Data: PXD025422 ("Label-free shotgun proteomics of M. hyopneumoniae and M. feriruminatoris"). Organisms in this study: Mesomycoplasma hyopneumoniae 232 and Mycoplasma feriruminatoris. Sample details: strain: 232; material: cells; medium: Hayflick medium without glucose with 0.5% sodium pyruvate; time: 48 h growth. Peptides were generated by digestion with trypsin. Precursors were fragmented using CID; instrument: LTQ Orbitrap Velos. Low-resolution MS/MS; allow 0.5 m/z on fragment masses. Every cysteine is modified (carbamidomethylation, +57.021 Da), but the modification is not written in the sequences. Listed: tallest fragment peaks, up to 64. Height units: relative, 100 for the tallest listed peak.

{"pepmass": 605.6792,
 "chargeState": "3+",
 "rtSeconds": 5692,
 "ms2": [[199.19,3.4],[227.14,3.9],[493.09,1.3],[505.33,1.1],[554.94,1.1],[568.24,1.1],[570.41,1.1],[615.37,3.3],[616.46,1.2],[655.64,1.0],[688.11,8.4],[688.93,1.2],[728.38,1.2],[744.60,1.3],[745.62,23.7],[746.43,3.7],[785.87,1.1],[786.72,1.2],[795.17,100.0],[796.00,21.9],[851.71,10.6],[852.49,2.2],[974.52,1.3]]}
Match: ILVN[Deamidated]GITDFLIPENKK
Confidence: moderate
Matched peaks:
ion	m/z
a2	199.19
b2	227.14
y5	615.37
y5+i	616.46
y12^2	688.11
y13^2	745.62
y14^2	795.17
y15^2	851.71
b9	974.52